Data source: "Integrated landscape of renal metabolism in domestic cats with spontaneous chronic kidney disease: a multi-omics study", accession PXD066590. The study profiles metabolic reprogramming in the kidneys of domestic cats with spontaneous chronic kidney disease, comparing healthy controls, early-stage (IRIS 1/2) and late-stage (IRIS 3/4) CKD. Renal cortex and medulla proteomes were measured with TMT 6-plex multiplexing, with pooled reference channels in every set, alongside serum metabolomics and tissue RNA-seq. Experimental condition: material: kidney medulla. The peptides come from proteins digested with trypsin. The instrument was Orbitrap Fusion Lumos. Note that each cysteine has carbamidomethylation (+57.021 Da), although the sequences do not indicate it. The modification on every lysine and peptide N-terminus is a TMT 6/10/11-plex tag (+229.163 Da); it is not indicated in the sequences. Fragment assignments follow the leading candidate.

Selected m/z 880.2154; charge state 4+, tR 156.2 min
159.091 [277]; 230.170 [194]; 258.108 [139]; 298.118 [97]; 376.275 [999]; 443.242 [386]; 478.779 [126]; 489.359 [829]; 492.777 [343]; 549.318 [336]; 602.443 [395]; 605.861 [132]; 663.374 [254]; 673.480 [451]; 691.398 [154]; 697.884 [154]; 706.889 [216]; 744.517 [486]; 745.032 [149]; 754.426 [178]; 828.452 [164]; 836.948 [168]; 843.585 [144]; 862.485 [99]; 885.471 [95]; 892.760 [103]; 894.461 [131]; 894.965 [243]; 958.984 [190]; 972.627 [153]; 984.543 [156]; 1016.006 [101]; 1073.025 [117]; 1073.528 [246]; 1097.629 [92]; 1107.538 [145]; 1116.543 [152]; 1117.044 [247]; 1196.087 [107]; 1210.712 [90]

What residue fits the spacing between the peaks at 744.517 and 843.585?
The distance between the peaks is 99.068, which fits the residue mass of valine (V), 99.068.

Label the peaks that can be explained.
{"376.275": "y1", "489.359": "y2", "602.443": "y3", "673.480": "y4", "744.517": "y5", "843.585": "y6", "972.627": "y7", "691.398": "b4", "828.452": "b5", "885.471": "b6", "443.242": "b6 2+", "984.543": "b7", "492.777": "b7 2+", "1097.629": "b8", "549.318": "b8 2+", "1210.712": "b9", "605.861": "b9 2+", "663.374": "b10 2+", "706.889": "b11 2+", "836.948": "b13 2+", "894.461": "b14 2+", "958.984": "b15 2+", "1016.006": "b17 2+", "1073.025": "b18 2+", "1116.543": "b19 2+", "697.884": "b11-H2O 2+", "754.426": "b12-H2O 2+", "1107.538": "b19-H2O 2+", "258.108": "int(QE)", "159.091": "imm. W", "230.170": "whole tag", "894.965": "b14 2+ iso1", "1073.528": "b18 2+ iso1", "1117.044": "b19 2+ iso1"}

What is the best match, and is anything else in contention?
NVTFHGVLLDSLM(+15.99)DEGGNSWQEVAALLK (99%)

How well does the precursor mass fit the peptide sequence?
m/z calculated: 880.2155. Resulting error: -0.1 ppm.

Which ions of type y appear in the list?
y1, y2, y3, y4, y5, y6 and y7.

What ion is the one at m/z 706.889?
The peak at m/z 706.889 is the ion b11 2+, which here means the first 11 residues (NVTFHGVLLDS), charge 2+.

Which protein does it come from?
Fatty acid synthase (FASN, A0ABI7YDG3), residues 1943 to 1970.